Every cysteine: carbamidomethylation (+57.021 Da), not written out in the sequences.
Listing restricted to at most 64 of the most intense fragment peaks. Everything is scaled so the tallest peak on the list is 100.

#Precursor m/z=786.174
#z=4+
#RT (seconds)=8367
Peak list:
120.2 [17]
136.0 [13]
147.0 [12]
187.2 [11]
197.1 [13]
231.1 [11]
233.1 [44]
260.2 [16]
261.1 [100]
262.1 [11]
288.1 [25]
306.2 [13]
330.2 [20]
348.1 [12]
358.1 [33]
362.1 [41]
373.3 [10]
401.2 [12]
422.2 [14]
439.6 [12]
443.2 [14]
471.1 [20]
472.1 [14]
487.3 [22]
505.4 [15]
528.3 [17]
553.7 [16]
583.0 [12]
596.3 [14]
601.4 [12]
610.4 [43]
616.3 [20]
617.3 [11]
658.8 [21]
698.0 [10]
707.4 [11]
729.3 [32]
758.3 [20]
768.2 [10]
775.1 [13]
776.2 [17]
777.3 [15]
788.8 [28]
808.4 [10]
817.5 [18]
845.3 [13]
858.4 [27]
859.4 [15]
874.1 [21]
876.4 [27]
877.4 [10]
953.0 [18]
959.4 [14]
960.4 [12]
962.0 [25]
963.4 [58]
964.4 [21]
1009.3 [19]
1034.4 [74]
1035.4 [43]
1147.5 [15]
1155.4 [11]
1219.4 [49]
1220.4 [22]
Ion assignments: 136.0 = imm Y, 147.0 = y1, 187.2 = y3++, 233.1 = a2, 260.2 = y2, 261.1 = b2, 362.1 = b3, 373.3 = y3, 487.3 = y4, 505.4 = b9++, 553.7 = b10++, 610.4 = b11++, 616.3 = y5, 658.8 = b12++, 707.4 = b13++, 729.3 = y6, 788.8 = b14++, 845.3 = b15++, 874.1 = b16++, 876.4 = y7, 877.4 = y7 isotope, 953.0 = y17-H2O++, 962.0 = y17++, 963.4 = y8, 964.4 = y8 isotope, 1034.4 = y9, 1035.4 = y9 isotope, 1147.5 = y10, 1219.4 = b11, 1220.4 = b11 isotope
Top candidate: M[Oxidation]LTPPRPAEPLPPYIGM[Oxidation]TLASFLENILK [very strong, 99%]
Mods: oxidation on M1 and oxidation on M17
Monoisotopic mass: 3140.6654 Da
Explained intensity: 62%
Backbone bonds with an ion: 20 of 27
Source protein: Uncharacterized protein (SPN3US_0037, G5DED0)
Organism: Salmonella phage
Measured neutral mass: 3140.667 Da

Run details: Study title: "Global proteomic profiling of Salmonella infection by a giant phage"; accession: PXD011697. Organism(s): Salmonella phage SPN3US. The protease here was trypsin. Spectra from Orbitrap Fusion Lumos. MS2 resolution: low (0.5 m/z tolerance).